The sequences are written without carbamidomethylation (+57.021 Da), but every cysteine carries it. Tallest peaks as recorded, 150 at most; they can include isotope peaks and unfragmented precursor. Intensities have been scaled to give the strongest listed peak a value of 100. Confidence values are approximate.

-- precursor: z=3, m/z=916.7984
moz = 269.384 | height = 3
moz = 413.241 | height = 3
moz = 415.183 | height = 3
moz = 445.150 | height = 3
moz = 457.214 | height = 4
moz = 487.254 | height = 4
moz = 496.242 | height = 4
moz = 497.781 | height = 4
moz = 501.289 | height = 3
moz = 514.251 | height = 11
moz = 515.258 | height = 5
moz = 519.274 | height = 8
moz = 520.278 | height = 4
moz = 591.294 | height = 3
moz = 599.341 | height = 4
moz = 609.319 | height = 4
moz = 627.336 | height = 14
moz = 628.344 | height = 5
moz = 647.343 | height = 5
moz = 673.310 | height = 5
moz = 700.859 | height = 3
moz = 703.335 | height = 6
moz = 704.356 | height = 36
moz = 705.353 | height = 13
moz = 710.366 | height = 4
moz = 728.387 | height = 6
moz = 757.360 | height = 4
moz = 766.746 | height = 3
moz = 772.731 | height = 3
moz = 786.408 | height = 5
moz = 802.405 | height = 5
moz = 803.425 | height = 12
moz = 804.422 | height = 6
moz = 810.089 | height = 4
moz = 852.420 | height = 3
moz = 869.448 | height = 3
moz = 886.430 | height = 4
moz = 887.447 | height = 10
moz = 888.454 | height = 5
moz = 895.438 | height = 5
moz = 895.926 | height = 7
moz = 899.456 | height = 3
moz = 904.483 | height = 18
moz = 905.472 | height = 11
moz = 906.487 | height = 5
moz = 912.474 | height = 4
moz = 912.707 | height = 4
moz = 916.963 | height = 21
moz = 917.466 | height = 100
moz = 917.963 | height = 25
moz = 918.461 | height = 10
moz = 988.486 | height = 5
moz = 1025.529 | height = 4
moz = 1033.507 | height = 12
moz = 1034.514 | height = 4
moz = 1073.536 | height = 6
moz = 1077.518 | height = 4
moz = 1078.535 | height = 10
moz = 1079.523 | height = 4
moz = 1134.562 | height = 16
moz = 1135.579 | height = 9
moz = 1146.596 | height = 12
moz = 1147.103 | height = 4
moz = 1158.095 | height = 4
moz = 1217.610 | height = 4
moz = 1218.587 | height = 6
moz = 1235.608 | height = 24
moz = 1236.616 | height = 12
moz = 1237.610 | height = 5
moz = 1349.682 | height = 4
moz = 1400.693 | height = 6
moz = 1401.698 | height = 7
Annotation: y5 (519.274) | y6 (647.343) | y7 (704.356) | y8 (803.425) | y9 (904.483) | y10 (1033.507) | y11 (1134.562) | y12 (1235.608) | y14++ (710.366) | b5 (514.251) | b6 (627.336) | b7 (728.387) | b14 (1400.693) | y8-NH3 (786.408) | y9-NH3 (887.447) | y12-H2O (1217.610) | y12-NH3 (1218.587) | y14-H2O (1401.698) | b5-H2O (496.242) | b6-H2O (609.319) | a6 (599.341) | int. IDAI (413.241) | b5 13C (515.258) | y5 13C (520.278) | b6 13C (628.344) | y7 13C (705.353) | y8 13C (804.422) | y9-NH3 13C (888.454) | y10 13C (1034.514) | y12 13C (1236.616) | y12 13C2 (1237.610)
Proposed sequence: TDSPIITTGSQIDAITTETVGQSGEVK
Probability correct: 99%
Modified residues: none
Monoisotopic mass: 2747.3713 Da
Precursor error: +0.8 ppm
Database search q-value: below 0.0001
Order not shown by the fragments: T1-I5, T8-D13, S23-K27

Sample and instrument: The digesting enzyme was trypsin. MS2 spectra: HCD, acquired on Orbitrap Exploris 480.